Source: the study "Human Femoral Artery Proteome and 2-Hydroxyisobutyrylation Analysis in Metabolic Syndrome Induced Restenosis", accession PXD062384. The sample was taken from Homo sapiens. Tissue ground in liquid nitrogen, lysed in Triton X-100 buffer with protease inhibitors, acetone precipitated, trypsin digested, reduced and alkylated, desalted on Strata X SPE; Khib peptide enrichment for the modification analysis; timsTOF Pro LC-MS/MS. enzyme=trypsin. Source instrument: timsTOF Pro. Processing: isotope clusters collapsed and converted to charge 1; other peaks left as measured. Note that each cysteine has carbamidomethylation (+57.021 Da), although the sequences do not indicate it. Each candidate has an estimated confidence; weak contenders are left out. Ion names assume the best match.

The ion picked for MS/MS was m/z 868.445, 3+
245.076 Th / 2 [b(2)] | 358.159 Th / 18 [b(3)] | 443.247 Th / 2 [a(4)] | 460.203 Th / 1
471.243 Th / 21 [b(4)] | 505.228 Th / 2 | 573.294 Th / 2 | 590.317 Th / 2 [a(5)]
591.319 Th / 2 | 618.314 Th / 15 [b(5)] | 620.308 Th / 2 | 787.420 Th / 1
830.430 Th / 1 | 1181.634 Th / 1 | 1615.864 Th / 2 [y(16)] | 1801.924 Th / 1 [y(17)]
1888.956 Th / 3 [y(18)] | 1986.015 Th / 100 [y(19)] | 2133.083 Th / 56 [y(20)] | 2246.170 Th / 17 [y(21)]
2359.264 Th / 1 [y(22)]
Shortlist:
- DELLFPSWEALFSGSEGPLKPGAR [0.90]
Modifications: none
Share of listed intensity explained: 94%
Bond coverage: 7 of 23
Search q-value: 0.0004
Protein's organism: Homo sapiens
Measured neutral mass: 2602.313 Da
Residues the ladder does not order: D1-E2, E9-R24